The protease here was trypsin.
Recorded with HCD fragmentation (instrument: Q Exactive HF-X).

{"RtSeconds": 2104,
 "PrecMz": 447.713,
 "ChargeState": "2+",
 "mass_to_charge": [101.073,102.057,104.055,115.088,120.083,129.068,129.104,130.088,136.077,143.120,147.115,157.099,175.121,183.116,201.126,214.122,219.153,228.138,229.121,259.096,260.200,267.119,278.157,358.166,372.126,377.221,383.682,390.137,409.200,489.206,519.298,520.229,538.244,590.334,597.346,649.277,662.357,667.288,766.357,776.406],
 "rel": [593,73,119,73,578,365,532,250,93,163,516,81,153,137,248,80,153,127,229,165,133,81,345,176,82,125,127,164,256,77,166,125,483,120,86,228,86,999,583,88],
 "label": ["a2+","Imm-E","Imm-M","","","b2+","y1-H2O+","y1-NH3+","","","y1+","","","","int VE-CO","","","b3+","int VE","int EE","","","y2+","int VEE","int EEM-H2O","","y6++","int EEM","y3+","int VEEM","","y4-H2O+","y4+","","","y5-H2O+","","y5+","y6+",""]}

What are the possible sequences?
1) GAVEEMMK (prob. 0.99)

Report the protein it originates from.
Magnesium-transporting ATPase, P-type 1 (mgtA, A0A5F0MDN8, Carnobacterium divergens), residues 439 to 446 (other genes whose proteins hold it: 1).

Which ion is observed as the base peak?
Ion: y5+. m/z: 667.288. Corresponds to the last 5 residues (EEMMK), charge 1+.

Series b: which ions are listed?
b2 and b3.

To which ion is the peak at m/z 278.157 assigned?
m/z 278.157 is due to y2+, that is, the last 2 residues (MK), charge 1+.